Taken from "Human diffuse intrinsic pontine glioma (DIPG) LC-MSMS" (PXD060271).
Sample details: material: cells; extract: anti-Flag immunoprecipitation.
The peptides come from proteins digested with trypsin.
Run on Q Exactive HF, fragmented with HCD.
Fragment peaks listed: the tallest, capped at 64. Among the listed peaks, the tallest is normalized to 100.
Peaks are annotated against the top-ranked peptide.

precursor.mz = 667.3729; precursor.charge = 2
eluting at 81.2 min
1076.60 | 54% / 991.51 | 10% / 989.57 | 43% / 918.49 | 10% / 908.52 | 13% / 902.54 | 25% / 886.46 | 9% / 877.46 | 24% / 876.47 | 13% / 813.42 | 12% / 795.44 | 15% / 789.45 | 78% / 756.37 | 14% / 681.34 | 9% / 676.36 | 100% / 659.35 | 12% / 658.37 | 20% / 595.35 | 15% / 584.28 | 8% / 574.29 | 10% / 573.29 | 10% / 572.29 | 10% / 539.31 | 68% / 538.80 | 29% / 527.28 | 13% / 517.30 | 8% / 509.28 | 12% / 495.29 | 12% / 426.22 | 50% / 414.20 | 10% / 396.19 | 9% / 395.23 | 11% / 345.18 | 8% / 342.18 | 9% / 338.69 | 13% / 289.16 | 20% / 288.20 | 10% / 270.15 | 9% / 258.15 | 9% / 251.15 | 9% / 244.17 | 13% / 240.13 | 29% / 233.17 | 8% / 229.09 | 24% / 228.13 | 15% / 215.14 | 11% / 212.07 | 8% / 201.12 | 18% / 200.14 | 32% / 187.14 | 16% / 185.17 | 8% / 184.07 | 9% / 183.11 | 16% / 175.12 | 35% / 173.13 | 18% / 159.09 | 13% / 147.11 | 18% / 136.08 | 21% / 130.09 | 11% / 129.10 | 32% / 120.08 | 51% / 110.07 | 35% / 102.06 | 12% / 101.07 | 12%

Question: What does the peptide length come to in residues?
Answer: 12 residues long.

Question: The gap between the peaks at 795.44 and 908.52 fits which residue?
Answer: A residue mass of 113.08, that of leucine or isoleucine (L/I), matches the observed gap of 113.08.

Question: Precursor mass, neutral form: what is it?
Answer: First m/z − 1.00728, then × 2: 1332.731 Da.

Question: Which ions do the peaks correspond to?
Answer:
175.12	y1
289.16	y2
426.22	y3
539.31	y4
676.36	y5
789.45	y6
395.23	y6++
989.57	y8
495.29	y8++
1076.60	y9
538.80	y9++
595.35	y10++
258.15	b3
345.18	b4
795.44	b8
908.52	b9
240.13	b3-H2O
414.20	b5-H2O
527.28	b6-H2O
173.13	internal SL-CO
183.11	internal SL-H2O
201.12	internal SL
251.15	internal LH
110.07	imm. H

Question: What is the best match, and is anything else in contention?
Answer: GSLSSLLHLHNR
Certainty: 99%

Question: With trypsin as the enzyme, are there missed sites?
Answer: There are none.

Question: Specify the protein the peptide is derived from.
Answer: Cyclic AMP-responsive element-binding protein 5 (CREB5, Q02930), residues 159 to 170.